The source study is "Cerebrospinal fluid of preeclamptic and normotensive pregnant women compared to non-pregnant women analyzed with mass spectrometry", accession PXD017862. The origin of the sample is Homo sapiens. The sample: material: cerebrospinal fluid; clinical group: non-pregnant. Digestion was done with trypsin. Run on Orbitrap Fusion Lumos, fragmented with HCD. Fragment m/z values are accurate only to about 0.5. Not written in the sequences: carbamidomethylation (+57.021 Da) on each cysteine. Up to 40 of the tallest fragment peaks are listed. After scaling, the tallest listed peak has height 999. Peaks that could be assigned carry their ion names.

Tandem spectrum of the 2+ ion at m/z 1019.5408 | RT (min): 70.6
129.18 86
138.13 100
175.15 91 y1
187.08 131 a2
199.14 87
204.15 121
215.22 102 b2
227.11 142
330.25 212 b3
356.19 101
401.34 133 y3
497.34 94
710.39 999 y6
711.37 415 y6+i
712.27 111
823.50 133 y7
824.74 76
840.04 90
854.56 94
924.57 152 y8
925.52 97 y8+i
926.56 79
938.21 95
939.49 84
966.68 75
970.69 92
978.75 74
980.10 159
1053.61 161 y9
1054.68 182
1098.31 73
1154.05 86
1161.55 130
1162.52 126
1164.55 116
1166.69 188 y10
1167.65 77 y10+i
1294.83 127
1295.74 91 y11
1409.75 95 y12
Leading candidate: TLDLGENQ(deam)LETLPPDLLR (45%); alternatively TLDLGEN(deam)QLETLPPDLLR (45%)
Same sequence; the site is what is uncertain.
Protein: Leucine-rich alpha-2-glycoprotein (LRG1, P02750)
Observed mass: 2037.067 Da